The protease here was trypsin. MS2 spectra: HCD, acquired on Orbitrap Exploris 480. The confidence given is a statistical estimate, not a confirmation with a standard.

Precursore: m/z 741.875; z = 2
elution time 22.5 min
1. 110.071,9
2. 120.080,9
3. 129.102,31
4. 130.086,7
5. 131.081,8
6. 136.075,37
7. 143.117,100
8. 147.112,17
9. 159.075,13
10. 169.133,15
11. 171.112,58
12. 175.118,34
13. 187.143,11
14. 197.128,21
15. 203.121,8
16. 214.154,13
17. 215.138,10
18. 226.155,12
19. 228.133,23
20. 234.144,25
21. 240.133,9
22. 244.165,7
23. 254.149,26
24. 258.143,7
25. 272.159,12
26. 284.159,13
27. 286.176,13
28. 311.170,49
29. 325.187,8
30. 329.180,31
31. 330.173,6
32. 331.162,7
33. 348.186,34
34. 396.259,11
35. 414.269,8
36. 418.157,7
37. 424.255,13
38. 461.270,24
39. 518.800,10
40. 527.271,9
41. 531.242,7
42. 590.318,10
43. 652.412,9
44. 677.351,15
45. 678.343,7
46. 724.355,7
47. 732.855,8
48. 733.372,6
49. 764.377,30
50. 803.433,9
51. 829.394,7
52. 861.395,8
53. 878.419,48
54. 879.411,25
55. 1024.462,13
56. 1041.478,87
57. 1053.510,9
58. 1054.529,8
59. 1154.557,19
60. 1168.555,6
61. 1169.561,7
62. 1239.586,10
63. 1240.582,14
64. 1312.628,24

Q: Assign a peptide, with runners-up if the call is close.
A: {"AVGTIYNSSEINSK": 0.99}

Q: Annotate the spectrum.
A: y1 147.112 | y2 234.144 | y3 348.186 | y4 461.270 | y7 764.377 | y8 878.419 | y9 1041.478 | y10 1154.557 | y12 1312.628 | b2 171.112 | b3 228.133 | b4 329.180 | y1-H2O 129.102 | y1-NH3 130.086 | y3-H2O 330.173 | y3-NH3 331.162 | y8-NH3 861.395 | y9-NH3 1024.462 | b4-H2O 311.170 | b5-H2O 424.255 | a2 143.117 | int. GT-CO 131.081 | int. GT 159.075 | int. TI-CO 187.143 | int. TI-H2O 197.128 | int. TI 215.138 | int. VGT-H2O 240.133 | int. GTI-H2O 254.149 | int. VGT 258.143 | int. GTI 272.159 | int. NSSE 418.157 | immonium Y 136.075

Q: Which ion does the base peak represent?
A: m/z 143.117 is labelled a2, which refers to the first 2 residues (AV), charge 1+, minus CO.

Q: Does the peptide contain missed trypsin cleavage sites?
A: Zero.

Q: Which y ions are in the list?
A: y1, y2, y3, y4, y7, y8, y9, y10 and y12.